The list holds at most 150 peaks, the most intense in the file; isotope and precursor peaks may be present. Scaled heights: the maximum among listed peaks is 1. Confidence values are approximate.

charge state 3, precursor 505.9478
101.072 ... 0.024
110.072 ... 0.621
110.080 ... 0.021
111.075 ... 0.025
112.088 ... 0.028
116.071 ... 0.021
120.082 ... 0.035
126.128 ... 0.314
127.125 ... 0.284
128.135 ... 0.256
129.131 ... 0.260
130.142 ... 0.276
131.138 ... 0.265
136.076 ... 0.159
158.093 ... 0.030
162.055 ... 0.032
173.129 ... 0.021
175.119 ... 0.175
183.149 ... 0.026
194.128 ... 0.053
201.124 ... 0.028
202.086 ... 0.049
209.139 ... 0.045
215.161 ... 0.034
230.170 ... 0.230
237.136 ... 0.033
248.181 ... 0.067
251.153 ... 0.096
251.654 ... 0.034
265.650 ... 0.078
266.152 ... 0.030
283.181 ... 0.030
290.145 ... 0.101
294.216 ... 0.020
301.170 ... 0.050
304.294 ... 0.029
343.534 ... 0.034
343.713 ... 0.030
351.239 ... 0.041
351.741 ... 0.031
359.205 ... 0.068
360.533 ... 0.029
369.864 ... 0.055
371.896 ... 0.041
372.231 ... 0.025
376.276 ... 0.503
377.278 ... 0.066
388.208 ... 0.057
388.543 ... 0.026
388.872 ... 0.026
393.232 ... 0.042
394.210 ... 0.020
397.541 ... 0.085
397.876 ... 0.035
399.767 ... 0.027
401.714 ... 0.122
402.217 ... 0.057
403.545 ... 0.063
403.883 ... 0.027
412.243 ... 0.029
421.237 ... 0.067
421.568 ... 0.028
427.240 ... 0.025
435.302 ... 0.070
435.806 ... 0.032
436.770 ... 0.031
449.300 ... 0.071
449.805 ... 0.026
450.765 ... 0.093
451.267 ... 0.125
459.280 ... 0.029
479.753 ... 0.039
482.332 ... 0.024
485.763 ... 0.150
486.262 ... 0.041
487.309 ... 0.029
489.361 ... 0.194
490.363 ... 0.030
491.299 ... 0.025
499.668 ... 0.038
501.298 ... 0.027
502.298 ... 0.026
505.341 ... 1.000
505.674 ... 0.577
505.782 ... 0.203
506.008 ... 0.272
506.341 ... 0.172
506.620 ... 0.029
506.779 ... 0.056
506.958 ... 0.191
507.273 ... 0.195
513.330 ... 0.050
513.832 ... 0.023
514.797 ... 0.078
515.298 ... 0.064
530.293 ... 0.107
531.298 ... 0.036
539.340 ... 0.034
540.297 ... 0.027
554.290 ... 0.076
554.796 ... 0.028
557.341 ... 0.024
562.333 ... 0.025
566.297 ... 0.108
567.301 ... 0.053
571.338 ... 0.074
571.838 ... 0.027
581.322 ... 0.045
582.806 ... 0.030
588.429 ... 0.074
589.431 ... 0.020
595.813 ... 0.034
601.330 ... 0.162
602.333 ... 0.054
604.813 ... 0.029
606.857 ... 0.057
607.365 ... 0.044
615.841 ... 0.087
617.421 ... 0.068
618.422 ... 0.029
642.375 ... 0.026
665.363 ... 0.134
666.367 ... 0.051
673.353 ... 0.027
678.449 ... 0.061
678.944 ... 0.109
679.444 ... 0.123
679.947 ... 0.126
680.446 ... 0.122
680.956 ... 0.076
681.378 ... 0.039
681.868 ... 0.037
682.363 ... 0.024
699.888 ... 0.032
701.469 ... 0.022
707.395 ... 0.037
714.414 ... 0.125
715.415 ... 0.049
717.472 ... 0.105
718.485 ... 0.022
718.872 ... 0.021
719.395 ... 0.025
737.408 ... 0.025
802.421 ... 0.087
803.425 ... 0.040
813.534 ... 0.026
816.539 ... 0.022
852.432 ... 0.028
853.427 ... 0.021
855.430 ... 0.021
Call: (tmt)-YHAIHVDIYR (prob. 99%)
Calculated monoisotopic mass: 1514.8197 Da
Error: +1.2 ppm
Intensity explained: 35%
Cleavages seen: 8 of 9
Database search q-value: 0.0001
From protein: Methionine--tRNA ligase, cytoplasmic (Mars1, D3Z941)
Protein positions: 338-347
Residues the ladder does not order: I8-Y9
Fragment assignments: 175.119 y(1)+ +R, 451.267 y(3)+ +IY, 566.297 y(4)+ +D, 665.363 y(5)+ +V, 802.421 y(6)+ +H, 401.714 y(6)++, 393.232 b(1)+ +(tmt)-Y, 530.293 b(2)+ +H, 265.650 b(2)++, 601.330 b(3)+ +A, 301.170 b(3)++, 714.414 b(4)+ +I, 158.093 y(1)-NH3+, 110.072 Imm-H, 112.088 Imm-R-NH3, 136.076 Imm-Y, 230.170 cleaved tag, 126.128 reporter, 127.125 reporter, 128.135 reporter, 129.131 reporter, 130.142 reporter, 131.138 reporter, 111.075 Imm-H iso1, 266.152 b(2)++ iso1, 402.217 y(6)++ iso1, 531.298 b(2)+ iso1, 567.301 y(4)+ iso1, 602.333 b(3)+ iso1, 666.367 y(5)+ iso1, 715.415 b(4)+ iso1, 803.425 y(6)+ iso1

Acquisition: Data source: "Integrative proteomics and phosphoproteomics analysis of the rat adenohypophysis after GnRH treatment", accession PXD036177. Sample organism: Rattus norvegicus. Conditions of this sample: material: adenohypophysis; multiplexed conditions: negative control and GnRH (gonadorelin) treated. The proteins were cleaved with trypsin. Instrument used: Q Exactive HF. Fragmentation used: HCD.